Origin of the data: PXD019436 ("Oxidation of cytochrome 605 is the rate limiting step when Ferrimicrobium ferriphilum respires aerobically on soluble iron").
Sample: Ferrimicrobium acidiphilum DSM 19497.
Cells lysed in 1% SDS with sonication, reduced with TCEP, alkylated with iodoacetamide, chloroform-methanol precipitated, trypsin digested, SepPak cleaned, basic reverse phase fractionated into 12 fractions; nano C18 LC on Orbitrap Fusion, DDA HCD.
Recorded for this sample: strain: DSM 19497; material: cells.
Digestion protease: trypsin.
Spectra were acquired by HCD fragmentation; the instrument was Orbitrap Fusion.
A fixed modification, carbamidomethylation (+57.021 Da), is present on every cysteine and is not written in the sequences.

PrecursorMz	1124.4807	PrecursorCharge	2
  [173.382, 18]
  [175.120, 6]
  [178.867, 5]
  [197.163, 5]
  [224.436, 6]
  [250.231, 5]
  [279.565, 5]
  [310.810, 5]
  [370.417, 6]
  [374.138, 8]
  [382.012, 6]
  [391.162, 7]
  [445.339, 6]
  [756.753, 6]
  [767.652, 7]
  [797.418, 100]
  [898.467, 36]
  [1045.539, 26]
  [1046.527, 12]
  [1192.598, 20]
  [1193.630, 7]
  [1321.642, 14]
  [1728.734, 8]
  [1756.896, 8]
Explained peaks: 175.120 is y1 +R, 797.418 is y7, 898.467 is y8 +T, 1045.539 is y9 +F, 1192.598 is y10 +F, 1321.642 is y11 +E, 1728.734 is y14 +M[+15.9949]EM, 374.138 is b3-H2O, 391.162 is int(FDQ)
Peptide call: EFDQM[+15.9949]EMEFFTPPELADR
Confidence: 50%
Could also be: EFDQMEM[+15.9949]EFFTPPELADR (confidence 40%)
Too few site-determining ions to place the modification firmly.
Source protein: Glycine--tRNA ligase (glyQS, A0A0D8FUN0)
Taxon: Ferrimicrobium acidiphilum
Measured neutral mass: 2246.947 Da